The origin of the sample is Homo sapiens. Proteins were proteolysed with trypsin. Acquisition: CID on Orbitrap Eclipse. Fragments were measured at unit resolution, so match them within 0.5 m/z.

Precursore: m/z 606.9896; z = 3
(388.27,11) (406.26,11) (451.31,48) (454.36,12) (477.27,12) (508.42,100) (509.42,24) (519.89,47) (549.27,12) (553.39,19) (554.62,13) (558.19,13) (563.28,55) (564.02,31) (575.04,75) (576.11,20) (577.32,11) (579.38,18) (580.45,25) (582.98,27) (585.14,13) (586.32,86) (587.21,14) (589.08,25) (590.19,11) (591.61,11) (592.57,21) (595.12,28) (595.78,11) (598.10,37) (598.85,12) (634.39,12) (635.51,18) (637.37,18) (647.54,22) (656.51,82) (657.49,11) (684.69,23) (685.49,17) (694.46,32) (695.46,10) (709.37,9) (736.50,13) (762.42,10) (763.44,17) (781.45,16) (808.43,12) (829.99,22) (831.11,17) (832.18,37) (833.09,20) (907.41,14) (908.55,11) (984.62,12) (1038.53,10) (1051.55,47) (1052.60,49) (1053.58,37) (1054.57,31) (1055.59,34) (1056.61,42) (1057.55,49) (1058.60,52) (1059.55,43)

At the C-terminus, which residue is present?
Lysine, K.

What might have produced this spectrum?
(tmtpro)-TTQSGQMSGEGK(tmtpro) - 0.99

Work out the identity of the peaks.
b1 (406.26) | y1 (451.31) | b6^2 (454.36) | y2 (508.42) | y2 iso1 (509.42) | b7^2 (519.89) | y8^2 (549.27) | b8^2 (563.28) | b9-H2O^2 (582.98) | b3 (635.51) | y3 (637.37) | b10^2 (656.51) | y4 (694.46) | y4 iso1 (695.46) | b5-NH3 (762.42) | y5-H2O (763.44) | y5 (781.45) | b6 (907.41) | b6 iso1 (908.55) | b7 (1038.53)

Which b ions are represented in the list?
b1, b3, b6, b7, b8 and b10.

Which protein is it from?
Cleavage and polyadenylation specificity factor subunit 6 (CPSF6, Q16630), residues 174 to 185.

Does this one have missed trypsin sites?
There are none.

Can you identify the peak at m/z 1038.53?
The peak at m/z 1038.53 belongs to b7, i.e. the first 7 residues (TTQSGQM), charge 1+.